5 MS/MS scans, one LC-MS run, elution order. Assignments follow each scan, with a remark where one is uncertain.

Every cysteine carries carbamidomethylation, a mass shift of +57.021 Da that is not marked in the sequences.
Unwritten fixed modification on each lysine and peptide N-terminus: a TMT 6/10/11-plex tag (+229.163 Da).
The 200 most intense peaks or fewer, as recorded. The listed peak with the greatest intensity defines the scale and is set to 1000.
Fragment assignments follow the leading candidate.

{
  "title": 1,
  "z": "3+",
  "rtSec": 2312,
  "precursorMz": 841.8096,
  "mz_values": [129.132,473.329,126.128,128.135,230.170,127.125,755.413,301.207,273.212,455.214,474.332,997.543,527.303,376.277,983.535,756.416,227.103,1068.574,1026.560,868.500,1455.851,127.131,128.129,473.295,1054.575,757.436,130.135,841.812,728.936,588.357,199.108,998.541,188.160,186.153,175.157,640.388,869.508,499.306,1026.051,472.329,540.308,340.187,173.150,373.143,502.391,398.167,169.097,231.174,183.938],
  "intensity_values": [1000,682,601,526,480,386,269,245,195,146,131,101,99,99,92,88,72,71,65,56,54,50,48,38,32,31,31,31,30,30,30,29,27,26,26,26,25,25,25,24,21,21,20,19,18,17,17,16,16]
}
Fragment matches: 129.132 reporter | 473.329 y2 | 126.128 reporter | 128.135 reporter | 230.170 whole tag | 127.125 reporter | 755.413 b5 | 301.207 b1 | 273.212 a1 | 455.214 PELD internal | 474.332 y2 13C | 997.543 b7 | 527.303 b3 | 376.277 y1 | 756.416 b5 13C | 227.103 PE internal | 1068.574 b8 | 868.500 b6 | 1455.851 y9 | 127.131 reporter | 128.129 reporter | 473.295 KD internal | 1054.575 y15-H2O²⁺ | 130.135 reporter | 841.812 precursor³⁺ | 588.357 y3 | 199.108 PE-CO internal | 998.541 b7 13C | 640.388 b4 | 869.508 b6 13C | 499.306 a3 | 1026.051 b15²⁺ | 340.187 PEL internal | 398.167 PEGN internal | 169.097 AP internal | 231.174 whole tag 13C
Candidate: APELDIEAPEGNIKDPK (99%)
Calculated mass: 2522.4201 Da | Precursor neutral mass: 2522.407 Da

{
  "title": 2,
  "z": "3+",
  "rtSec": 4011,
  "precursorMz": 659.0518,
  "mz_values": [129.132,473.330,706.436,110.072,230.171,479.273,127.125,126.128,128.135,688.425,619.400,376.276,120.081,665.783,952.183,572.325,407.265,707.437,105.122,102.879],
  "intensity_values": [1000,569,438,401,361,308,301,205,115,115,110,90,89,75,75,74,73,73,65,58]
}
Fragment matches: 129.132 reporter | 473.330 y2 | 706.436 b4 | 110.072 imm. H | 230.171 whole tag | 479.273 b6²⁺ | 127.125 reporter | 126.128 reporter | 128.135 reporter | 688.425 b4-H2O | 619.400 b3 | 376.276 y1 | 707.437 b4 13C
Candidate: LYISHNLLTSMPK (90%)
Calculated mass: 1974.1378 Da | Precursor neutral mass: 1974.134 Da

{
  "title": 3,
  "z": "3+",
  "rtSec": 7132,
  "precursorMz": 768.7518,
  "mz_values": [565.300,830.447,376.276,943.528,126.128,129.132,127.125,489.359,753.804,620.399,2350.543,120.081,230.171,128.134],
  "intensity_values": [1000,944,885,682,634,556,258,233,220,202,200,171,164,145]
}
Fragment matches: 565.300 b3 | 830.447 b6 | 376.276 y1 | 943.528 b7 | 126.128 reporter | 129.132 reporter | 127.125 reporter | 489.359 y2 | 620.399 y3 | 120.081 imm. F | 230.171 whole tag | 128.134 reporter
Candidate: MGFPPALINEAAENMLK (90%)
Calculated mass: 2303.2423 Da | Precursor neutral mass: 2303.234 Da

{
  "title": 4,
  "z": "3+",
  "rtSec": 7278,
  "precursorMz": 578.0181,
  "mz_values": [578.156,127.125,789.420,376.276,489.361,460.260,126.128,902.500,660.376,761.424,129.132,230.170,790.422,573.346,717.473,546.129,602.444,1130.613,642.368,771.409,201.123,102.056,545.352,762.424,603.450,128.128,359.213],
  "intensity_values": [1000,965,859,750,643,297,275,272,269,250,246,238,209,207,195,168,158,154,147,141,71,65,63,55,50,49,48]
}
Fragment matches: 127.125 reporter | 789.420 b5 | 376.276 y1 | 489.361 y2 | 460.260 b2 | 126.128 reporter | 902.500 b6 | 660.376 b4 | 761.424 a5 | 129.132 reporter | 230.170 whole tag | 790.422 b5 13C | 573.346 b3 | 717.473 y4 | 602.444 y3 | 1130.613 b8 | 642.368 b4-H2O | 771.409 b5-H2O | 201.123 IS internal | 102.056 imm. E | 545.352 a3 | 762.424 a5 13C | 603.450 y3 13C | 128.128 reporter | 359.213 b1
Candidate: ETISELLDILK (99%)
Calculated mass: 1731.0435 Da | Precursor neutral mass: 1731.032 Da

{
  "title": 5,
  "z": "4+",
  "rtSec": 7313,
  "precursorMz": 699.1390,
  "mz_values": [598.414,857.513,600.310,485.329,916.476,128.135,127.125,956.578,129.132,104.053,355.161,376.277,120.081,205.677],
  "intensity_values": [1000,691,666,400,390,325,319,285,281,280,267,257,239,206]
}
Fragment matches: 598.414 b4 | 857.513 b6 | 600.310 y5 | 485.329 b3 | 128.135 reporter | 127.125 reporter | 956.578 b7 | 129.132 reporter | 104.053 imm. M | 355.161 PEQ internal
Candidate: AALIMQVLQLTPEQIAMLPAEQR (60%)
Precursor neutral mass: 2792.527 Da

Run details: The sample under study is from Danio rerio. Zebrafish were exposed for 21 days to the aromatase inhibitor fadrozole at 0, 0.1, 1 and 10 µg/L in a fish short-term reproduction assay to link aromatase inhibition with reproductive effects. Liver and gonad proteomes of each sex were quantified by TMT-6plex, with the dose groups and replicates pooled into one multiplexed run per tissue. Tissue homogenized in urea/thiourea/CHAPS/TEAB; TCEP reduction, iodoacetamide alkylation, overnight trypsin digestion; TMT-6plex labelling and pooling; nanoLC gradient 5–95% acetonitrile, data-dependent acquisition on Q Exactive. The sample: material: testis; time: 21 days exposure. The proteins had been digested by trypsin. The spectra were recorded on Q Exactive.